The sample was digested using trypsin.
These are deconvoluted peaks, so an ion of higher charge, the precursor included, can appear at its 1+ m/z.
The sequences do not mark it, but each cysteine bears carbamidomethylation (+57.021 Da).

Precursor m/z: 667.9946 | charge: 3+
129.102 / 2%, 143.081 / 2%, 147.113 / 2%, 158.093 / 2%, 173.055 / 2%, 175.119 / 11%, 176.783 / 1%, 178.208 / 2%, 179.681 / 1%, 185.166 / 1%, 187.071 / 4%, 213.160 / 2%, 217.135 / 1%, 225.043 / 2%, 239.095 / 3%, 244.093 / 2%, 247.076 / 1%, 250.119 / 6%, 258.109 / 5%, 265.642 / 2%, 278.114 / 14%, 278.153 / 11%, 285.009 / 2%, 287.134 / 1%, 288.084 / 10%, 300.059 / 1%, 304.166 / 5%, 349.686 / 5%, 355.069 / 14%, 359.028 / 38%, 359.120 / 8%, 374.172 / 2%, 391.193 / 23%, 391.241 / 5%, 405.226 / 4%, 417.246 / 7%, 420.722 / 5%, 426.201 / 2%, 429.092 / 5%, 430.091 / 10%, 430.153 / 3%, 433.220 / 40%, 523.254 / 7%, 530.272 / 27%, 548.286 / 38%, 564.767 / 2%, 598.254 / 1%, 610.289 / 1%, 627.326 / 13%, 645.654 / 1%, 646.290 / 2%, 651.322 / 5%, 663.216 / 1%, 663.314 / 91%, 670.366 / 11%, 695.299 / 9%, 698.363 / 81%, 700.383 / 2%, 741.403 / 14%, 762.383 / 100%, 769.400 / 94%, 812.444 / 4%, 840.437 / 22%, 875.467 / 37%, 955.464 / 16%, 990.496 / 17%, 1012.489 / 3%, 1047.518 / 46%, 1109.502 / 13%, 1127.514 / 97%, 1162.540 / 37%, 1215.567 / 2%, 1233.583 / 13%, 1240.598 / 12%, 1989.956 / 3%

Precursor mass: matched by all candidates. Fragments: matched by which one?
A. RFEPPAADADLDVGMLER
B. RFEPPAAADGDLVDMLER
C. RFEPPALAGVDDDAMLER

The answer is B, RFEPPAAADGDLVDMLER.

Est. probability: 99%
Fragment matches:
y6	762.383
b11	1127.514
b7	769.400
y5	663.314
b6	698.363
y9	1047.518
b3	433.220
y4	548.286
y10	1162.540
y7	875.467
b4	530.272
b8	840.437
y8	990.496
b9	955.464
a7	741.403
b5	627.326
y11	1233.583
b11-18	1109.502
b12	1240.598
a6	670.366
y1	175.119
internal-DGD	288.084
internal-ADGD	359.120
internal-PPAAAD	523.254
y3	417.246
b6^2	349.686
b8^2	420.722
internal-AAD	258.109
a8	812.444
internal-AD	187.071
a3	405.226
b10	1012.489
internal-FEP	374.172
y1-17	158.093
y5-17	646.290
y11-18	1215.567
internal-PAAAD	426.201
internal-AA	143.081
internal-DG	173.055
internal-ADG	244.093
b4^2	265.642
internal-LV	213.160
y2-17	287.134
internal-LV-28	185.166
internal-DM	247.076